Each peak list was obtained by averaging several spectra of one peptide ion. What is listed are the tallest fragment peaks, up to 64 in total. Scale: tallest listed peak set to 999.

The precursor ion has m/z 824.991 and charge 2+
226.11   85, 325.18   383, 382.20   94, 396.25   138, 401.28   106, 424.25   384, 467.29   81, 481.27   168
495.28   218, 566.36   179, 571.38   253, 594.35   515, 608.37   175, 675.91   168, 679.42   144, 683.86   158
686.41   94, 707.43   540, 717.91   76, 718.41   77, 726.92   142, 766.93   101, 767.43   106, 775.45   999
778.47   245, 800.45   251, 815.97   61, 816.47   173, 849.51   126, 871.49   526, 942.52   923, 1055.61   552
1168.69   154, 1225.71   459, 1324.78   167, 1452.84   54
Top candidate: VPQVGLIAANDGIILR
Certainty: almost certain
PTMs: none; Chemical formula: C74H129N21O21; Monoisotopic mass: 1647.9672 Da; Share of listed intensity explained: 94%; Bonds covered: 12 of 15; Source protein: Farnesyl pyrophosphate synthase (FPS, P49353); Location: 119-134; Organism: Zea mays; Residues the ladder does not order: G12-I13, I14-R16
What each peak is: y3 = 401.28, y5 = 571.38, y6 = 686.41, y7 = 800.45, y8 = 871.49, y9 = 942.52, y10 = 1055.61, y11 = 1168.69, y12 = 1225.71, y13 = 1324.78, y14 = 1452.84, y14^2 = 726.92, y15^2 = 775.45, b3 = 325.18, b4 = 424.25, b5 = 481.27, b6 = 594.35, b7 = 707.43, b8 = 778.47, b9 = 849.51, y14-H2O^2 = 717.91, y15-NH3^2 = 766.93, a4 = 396.25, a6 = 566.36, precursor-H2O^2 = 815.97, precursor-NH3^2 = 816.47, int(PQ) = 226.11, int(PQVG) = 382.20, int(PQVGL) = 495.28, int(PQVGLI) = 608.37, y14-H2O^2 iso1 = 718.41, y15-NH3^2 iso1 = 767.43

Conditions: Sample species: Zea mays. Note that fragmentation was by CID.